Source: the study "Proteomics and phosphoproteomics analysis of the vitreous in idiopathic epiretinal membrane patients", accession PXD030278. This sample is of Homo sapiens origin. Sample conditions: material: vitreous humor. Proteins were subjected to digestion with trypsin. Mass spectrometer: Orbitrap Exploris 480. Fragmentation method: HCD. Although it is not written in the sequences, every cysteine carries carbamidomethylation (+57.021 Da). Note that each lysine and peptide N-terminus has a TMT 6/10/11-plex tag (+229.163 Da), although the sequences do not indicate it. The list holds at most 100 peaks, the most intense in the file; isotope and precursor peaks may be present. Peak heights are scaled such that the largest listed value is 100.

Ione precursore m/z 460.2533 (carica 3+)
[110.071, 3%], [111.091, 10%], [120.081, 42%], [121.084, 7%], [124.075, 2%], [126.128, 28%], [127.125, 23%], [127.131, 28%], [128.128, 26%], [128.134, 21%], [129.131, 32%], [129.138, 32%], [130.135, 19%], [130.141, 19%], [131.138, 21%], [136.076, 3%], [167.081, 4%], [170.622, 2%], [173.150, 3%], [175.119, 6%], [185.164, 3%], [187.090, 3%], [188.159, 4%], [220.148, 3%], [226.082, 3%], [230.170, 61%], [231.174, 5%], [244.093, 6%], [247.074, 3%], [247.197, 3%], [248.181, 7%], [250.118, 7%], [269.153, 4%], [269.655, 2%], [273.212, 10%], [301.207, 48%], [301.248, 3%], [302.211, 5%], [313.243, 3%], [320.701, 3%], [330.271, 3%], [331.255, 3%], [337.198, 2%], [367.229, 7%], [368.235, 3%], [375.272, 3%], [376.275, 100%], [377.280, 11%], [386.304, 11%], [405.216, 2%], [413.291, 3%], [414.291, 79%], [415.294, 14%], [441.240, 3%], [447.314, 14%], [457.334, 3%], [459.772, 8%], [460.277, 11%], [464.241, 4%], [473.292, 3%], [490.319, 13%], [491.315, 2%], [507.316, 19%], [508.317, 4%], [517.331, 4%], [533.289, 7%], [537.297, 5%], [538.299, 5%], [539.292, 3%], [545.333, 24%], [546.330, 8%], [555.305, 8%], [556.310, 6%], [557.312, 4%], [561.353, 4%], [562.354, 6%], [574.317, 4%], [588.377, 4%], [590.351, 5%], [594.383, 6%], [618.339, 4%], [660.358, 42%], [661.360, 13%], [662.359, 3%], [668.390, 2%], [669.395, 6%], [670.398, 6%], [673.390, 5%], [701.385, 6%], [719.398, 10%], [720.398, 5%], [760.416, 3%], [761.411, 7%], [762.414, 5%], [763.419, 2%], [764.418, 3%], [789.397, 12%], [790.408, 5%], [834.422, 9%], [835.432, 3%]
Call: ALMDET(-18.01)MK (confidence 0.90)
Modified residues: dehydration on T6
Molecular formula: C54[13C]8H105N11[15N]2O17S2
Theoretical neutral mass: 1377.7402 Da
Precursor error: -1.5 ppm
Matched intensity: 68%
Precursor neutral mass: 1377.738 Da
Order taken from the database: none
Peak identities: y1 = 376.275; y2 = 507.316; y3 = 590.351; y4 = 719.398; y5 = 834.422; b1 = 301.207; b2 = 414.291; b3 = 545.333; b4 = 660.358; b5 = 789.397; y4-H2O = 701.385; a1 = 273.212; a3 = 517.331; int(MD) = 247.074; whole tag = 230.170; reporter ion = 126.128; reporter ion = 127.125; reporter ion = 127.131; reporter ion = 128.128; reporter ion = 128.134; reporter ion = 129.131; reporter ion = 129.138; reporter ion = 130.135; reporter ion = 130.141; reporter ion = 131.138; whole tag isotope = 231.174; b1 isotope = 302.211; y1 isotope = 377.280; b2 isotope = 415.294; y2 isotope = 508.317; b4 isotope = 661.360; b4 2nd isotope = 662.359; y4 isotope = 720.398; y5 isotope = 835.432